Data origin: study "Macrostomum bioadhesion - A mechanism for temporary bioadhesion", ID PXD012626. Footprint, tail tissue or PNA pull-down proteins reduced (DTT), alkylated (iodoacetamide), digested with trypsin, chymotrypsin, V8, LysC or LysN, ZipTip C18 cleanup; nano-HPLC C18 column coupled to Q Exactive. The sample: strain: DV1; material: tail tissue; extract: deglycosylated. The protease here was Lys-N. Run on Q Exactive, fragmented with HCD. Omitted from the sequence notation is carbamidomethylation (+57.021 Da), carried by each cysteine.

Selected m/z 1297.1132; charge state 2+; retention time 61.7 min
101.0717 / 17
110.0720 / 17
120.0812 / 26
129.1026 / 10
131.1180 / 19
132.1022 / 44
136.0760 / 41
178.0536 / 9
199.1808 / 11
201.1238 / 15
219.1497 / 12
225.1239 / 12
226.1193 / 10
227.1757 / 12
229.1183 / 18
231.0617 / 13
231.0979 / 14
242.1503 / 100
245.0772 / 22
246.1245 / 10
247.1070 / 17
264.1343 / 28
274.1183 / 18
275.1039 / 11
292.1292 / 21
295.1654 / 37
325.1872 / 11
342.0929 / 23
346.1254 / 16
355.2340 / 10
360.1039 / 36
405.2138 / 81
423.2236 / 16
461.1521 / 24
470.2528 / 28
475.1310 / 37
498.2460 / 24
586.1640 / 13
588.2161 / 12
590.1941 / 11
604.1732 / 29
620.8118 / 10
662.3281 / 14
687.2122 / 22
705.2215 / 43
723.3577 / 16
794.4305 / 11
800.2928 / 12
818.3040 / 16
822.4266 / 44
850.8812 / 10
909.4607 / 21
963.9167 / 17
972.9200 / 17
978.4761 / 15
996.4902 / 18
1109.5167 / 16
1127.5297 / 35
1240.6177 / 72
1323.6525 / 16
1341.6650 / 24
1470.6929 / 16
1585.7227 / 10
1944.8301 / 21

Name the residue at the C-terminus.
L/I, that is, leucine or isoleucine.

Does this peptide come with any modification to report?
No, none.

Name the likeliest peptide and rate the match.
1. FVNHPQVSSMLTEDDEDILQYL (prob. 99%)

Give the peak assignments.
Imm-Q	101.0717
Imm-H	110.0720
Imm-F	120.0812
y1	132.1022
Imm-Y	136.0760
IL-28 internal	199.1808
DI-28 internal	201.1238
a2	219.1497
PQ internal	226.1193
IL internal	227.1757
DI internal	229.1183
DD internal	231.0617
TE internal	231.0979
LQ internal	242.1503
ED internal	245.0772
QY-28 internal	264.1343
QY internal	292.1292
y2	295.1654
PQV internal	325.1872
EDD-18 internal	342.0929
TED internal	346.1254
ILQ internal	355.2340
EDD internal	360.1039
y3-18	405.2138
y3	423.2236
TEDD internal	461.1521
a4	470.2528
DDED internal	475.1310
b4	498.2460
b11^2	620.8118
b12-18^2	662.3281
b6	723.3577
a7	794.4305
b7	822.4266
b15^2	850.8812
b8	909.4607
b17-18^2	963.9167
b17^2	972.9200
b9-18	978.4761
b9	996.4902
b10-18	1109.5167
b10	1127.5297
b11	1240.6177
b12-18	1323.6525
b12	1341.6650
b13	1470.6929
b14	1585.7227
b17	1944.8301